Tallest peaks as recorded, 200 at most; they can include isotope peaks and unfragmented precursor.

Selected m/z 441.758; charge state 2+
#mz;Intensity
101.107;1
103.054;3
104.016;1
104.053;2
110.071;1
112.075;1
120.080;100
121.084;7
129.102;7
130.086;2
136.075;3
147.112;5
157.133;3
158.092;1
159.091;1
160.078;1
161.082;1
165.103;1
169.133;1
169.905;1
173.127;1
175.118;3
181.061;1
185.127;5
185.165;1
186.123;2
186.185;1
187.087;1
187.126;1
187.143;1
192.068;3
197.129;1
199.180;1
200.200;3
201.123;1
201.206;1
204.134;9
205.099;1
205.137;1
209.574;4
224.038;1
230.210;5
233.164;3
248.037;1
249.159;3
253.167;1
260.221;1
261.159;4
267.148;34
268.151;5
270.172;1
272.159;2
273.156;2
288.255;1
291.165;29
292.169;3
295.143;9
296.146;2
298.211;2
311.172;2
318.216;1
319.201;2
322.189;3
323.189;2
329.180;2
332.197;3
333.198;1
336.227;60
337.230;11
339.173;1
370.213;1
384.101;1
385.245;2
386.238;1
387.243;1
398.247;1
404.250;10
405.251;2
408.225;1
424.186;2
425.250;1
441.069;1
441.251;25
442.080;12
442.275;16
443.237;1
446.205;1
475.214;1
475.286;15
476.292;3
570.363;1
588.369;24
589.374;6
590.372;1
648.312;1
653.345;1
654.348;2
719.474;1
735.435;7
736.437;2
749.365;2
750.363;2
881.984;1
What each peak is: 147.11 y1, 204.13 y2, 291.17 y3, 404.25 y4, 475.29 y5, 588.37 y6, 735.44 y7, 295.14 b2, 408.23 b3, 129.10 y1-H2O, 130.09 y1-NH3, 186.12 y2-H2O, 273.16 y3-H2O, 386.24 y4-H2O, 570.36 y6-H2O, 267.15 a2, 157.13 LA-CO internal, 173.13 IS-CO internal, 185.13 LA internal, 201.12 IS internal, 233.16 FL-CO internal, 261.16 FL internal, 272.16 AIS internal, 298.21 LAI internal, 329.18 AISG internal, 332.20 FLA internal, 385.25 LAIS internal, 101.11 Imm-K, 120.08 Imm-F, 121.08 Imm-F isotope, 205.14 y2 isotope, 268.15 a2 isotope, 292.17 y3 isotope, 296.15 b2 isotope, 333.20 FLA internal isotope, 387.24 y4-H2O isotope, 405.25 y4 isotope, 476.29 y5 isotope, 589.37 y6 isotope, 590.37 y6 2nd isotope, 736.44 y7 isotope
Candidate sequences:
- FFLAISGK | 0.99
Modifications: none | Formula: C44H67N9O10 | Calculated mass: 881.5011 Da | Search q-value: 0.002 | Measured neutral mass: 881.501 Da | Termini: one end was not made by the enzyme

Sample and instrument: Proteins were cut into peptides with trypsin. Note that the instrument was Q Exactive HF.